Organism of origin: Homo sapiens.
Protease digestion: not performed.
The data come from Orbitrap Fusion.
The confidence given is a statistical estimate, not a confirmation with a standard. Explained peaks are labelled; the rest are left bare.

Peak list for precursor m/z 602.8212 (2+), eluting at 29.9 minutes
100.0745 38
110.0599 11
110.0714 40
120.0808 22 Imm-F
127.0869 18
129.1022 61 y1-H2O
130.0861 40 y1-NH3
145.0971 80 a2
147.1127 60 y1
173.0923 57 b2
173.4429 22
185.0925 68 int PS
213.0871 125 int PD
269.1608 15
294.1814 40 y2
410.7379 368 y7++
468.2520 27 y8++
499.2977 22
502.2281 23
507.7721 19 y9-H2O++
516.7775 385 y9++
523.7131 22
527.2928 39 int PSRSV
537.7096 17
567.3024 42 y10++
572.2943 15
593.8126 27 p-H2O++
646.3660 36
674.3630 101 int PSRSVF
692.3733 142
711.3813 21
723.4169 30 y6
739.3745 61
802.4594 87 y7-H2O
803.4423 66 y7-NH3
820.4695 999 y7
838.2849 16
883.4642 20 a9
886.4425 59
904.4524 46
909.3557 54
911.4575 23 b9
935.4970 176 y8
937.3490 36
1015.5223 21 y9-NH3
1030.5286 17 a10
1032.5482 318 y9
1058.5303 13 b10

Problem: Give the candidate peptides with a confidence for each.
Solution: ATPDPSRSVFK
Certainty: 0.99

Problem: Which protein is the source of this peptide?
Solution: Secernin-2 (SCRN2, Q96FV2), residues 307 to 317.

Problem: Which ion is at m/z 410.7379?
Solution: It is y7++ at m/z 410.7379: the last 7 residues (PSRSVFK), charge 2+.

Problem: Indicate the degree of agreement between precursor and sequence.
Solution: Calc. m/z 602.8197, error +2.5 ppm.